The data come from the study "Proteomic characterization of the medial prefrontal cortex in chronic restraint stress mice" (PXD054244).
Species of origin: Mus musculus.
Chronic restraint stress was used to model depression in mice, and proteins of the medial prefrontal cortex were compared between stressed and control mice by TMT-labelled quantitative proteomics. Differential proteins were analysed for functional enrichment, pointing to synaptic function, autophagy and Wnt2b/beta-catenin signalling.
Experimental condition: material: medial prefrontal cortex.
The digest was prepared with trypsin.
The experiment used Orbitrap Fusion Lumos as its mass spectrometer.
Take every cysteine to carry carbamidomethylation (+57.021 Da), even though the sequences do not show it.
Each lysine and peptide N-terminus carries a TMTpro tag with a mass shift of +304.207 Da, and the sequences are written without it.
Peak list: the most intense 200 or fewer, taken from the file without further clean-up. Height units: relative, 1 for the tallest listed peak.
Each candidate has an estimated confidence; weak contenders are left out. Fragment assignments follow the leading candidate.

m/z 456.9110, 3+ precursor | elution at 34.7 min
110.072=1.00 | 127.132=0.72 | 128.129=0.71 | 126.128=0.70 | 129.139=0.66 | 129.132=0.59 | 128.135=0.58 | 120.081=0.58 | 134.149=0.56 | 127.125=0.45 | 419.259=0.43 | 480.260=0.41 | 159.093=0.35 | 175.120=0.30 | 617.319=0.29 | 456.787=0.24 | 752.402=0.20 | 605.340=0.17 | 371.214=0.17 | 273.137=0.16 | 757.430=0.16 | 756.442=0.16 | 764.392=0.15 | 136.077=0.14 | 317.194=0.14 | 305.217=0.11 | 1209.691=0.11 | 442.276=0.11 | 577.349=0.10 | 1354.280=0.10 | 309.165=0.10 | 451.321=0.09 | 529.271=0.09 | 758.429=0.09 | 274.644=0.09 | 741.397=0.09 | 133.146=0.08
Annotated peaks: 175.120 = y1, 317.194 = y3, 480.260 = y4, 617.319 = y5, 309.165 = y5++, 764.392 = y6, 419.259 = b1, 605.340 = b2, 752.402 = b3, 577.349 = a2, 110.072 = immonium H, 120.081 = immonium F, 136.077 = immonium Y, 159.093 = immonium W, 305.217 = intact tag, 126.128 = tag reporter, 127.125 = tag reporter, 127.132 = tag reporter, 128.129 = tag reporter, 128.135 = tag reporter, 129.132 = tag reporter, 129.139 = tag reporter, 133.146 = tag reporter, 134.149 = tag reporter
Candidates, best first:
1. NWFHYAAR	0.99
Theoretical neutral mass: 1367.7059 Da
Error: +3.8 ppm
Intensity explained: 85%
Bond coverage: 6 of 7
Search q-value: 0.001
Protein: Nonsense-mediated mRNA decay factor SMG9 (Smg9, Q9DB90)
Protein positions: 494-501
Residues the ladder does not order: none